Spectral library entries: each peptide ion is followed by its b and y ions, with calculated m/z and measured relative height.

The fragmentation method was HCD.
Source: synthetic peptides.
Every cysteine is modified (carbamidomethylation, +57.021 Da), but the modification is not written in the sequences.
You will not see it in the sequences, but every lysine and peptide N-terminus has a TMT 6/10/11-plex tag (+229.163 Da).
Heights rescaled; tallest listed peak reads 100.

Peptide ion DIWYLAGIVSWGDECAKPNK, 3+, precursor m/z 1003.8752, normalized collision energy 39
pic 587.371 intensité 100 [y3]
pic 345.197 intensité 75 [b1]
pic 376.276 intensité 64 [y1]
pic 458.281 intensité 61 [b2]
pic 644.361 intensité 60 [b3]
pic 807.424 intensité 58 [b4]
pic 1048.567 intensité 42 [b7]
pic 920.508 intensité 40 [b5]
pic 652.873 intensité 36 [y7++]
pic 490.319 intensité 31 [y2]
pic 991.545 intensité 22 [b6]
pic 1161.651 intensité 19 [b8]
pic 875.453 intensité 16 [y11++]
pic 831.937 intensité 13 [y10++]
pic 944.629 intensité 11 [y4]
pic 1010.040 intensité 10 [y14++]
pic 508.337 intensité 9 [y5++]
pic 710.387 intensité 9 [y8++]
pic 738.898 intensité 9 [y9++]
pic 1260.719 intensité 9 [b9]
pic 924.988 intensité 7 [y12++]
pic 1045.559 intensité 7 [y15++]
pic 981.530 intensité 6 [y13++]
pic 1015.666 intensité 6 [y5]
pic 1476.788 intensité 6 [y9]
pic 1212.127 intensité 5 [b17++]
pic 1276.672 intensité 5 [y18++]
pic 472.818 intensité 4 [y4++]
pic 1749.899 intensité 4 [y11]

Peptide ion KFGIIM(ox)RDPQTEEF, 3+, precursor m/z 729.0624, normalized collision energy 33
pic 166.086 intensité 100 [y1]
pic 452.805 intensité 71 [b4++]
pic 718.428 intensité 64 [b8++]
pic 396.263 intensité 60 [b3++]
pic 509.347 intensité 47 [b5++]
pic 294.218 intensité 40 [b1++]
pic 750.330 intensité 38 [y6]
pic 367.752 intensité 25 [b2++]
pic 946.029 intensité 16 [b12++]
pic 295.129 intensité 15 [y2]
pic 1010.551 intensité 15 [b13++]
pic 587.428 intensité 11 [b1]
pic 582.864 intensité 9 [b6++]
pic 660.915 intensité 9 [b7++]
pic 830.984 intensité 9 [b10++]
pic 904.602 intensité 9 [b4]
pic 525.219 intensité 5 [y4]
pic 1168.494 intensité 5 [y9]
pic 424.171 intensité 4 [y3]
pic 881.508 intensité 4 [b11++]

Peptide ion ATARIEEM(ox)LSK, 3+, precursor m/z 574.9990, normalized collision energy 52
pic 376.276 intensité 100 [y1]
pic 301.207 intensité 98 [b1]
pic 463.308 intensité 93 [y2]
pic 402.255 intensité 86 [b2]
pic 473.292 intensité 63 [b3]
pic 315.200 intensité 61 [b4++]
pic 436.264 intensité 39 [b6++]
pic 576.392 intensité 28 [y3]
pic 500.785 intensité 19 [b7++]
pic 1347.714 intensité 12 [b10]
pic 1000.562 intensité 11 [b7]
pic 871.520 intensité 9 [b6]

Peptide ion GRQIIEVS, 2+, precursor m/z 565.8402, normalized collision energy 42
pic 463.785 intensité 100 [b6++]
pic 342.721 intensité 29 [b4++]
pic 399.263 intensité 27 [b5++]
pic 926.562 intensité 17 [b6]
pic 443.293 intensité 16 [b2]
pic 205.118 intensité 10 [y2]
pic 684.435 intensité 10 [b4]
pic 106.050 intensité 8 [y1]
pic 513.319 intensité 7 [b7++]
pic 797.519 intensité 7 [b5]
pic 571.351 intensité 6 [b3]
pic 287.192 intensité 3 [b1]
pic 844.489 intensité 2 [y7]

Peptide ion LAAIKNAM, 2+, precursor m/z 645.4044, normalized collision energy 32
pic 947.555 intensité 100 [y7]
pic 570.879 intensité 83 [b7++]
pic 343.254 intensité 58 [b1]
pic 535.360 intensité 49 [b6++]
pic 876.517 intensité 47 [y6]
pic 414.291 intensité 40 [b2]
pic 692.396 intensité 39 [y4]
pic 598.413 intensité 33 [b4]
pic 478.339 intensité 32 [b5++]
pic 485.328 intensité 31 [b3]
pic 805.480 intensité 22 [y5]

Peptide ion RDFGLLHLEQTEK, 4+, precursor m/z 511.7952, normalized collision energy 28
pic 534.811 intensité 100 [b7++]
pic 606.366 intensité 46 [y3]
pic 466.282 intensité 44 [b6++]
pic 376.276 intensité 35 [y1]
pic 437.585 intensité 35 [b9+++]
pic 505.318 intensité 34 [y2]
pic 655.875 intensité 29 [b9++]
pic 734.425 intensité 26 [y4]
pic 356.877 intensité 24 [b7+++]
pic 480.272 intensité 24 [b10+++]
pic 931.556 intensité 18 [b6]
pic 591.353 intensité 16 [b8++]
pic 863.467 intensité 10 [y5]
pic 394.571 intensité 8 [b8+++]
pic 251.153 intensité 7 [b2++]
pic 409.740 intensité 6 [b5++]
pic 719.904 intensité 6 [b10++]
pic 818.472 intensité 4 [b5]
pic 367.716 intensité 3 [y4++]
pic 513.954 intensité 3 [b11+++]
pic 303.687 intensité 2 [y3++]
pic 501.298 intensité 2 [b2]
pic 556.968 intensité 2 [b12+++]
pic 488.779 intensité 1 [y6++]
pic 976.551 intensité 1 [y6]

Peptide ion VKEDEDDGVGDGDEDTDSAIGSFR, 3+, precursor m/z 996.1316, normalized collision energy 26
pic 645.335 intensité 100 [b7++]
pic 809.404 intensité 86 [b11++]
pic 465.787 intensité 43 [b4++]
pic 587.821 intensité 43 [b6++]
pic 723.380 intensité 43 [b9++]
pic 895.428 intensité 43 [b13++]
pic 737.394 intensité 29 [y7]
pic 953.469 intensité 29 [y9]
pic 1017.463 intensité 29 [b15++]
pic 1125.500 intensité 29 [b17++]
pic 1369.587 intensité 29 [y13]
pic 673.846 intensité 14 [b8++]
pic 751.891 intensité 14 [b10++]
pic 959.950 intensité 14 [b14++]
pic 1197.538 intensité 14 [y11]
pic 1541.635 intensité 14 [y15]
pic 1697.725 intensité 14 [y17]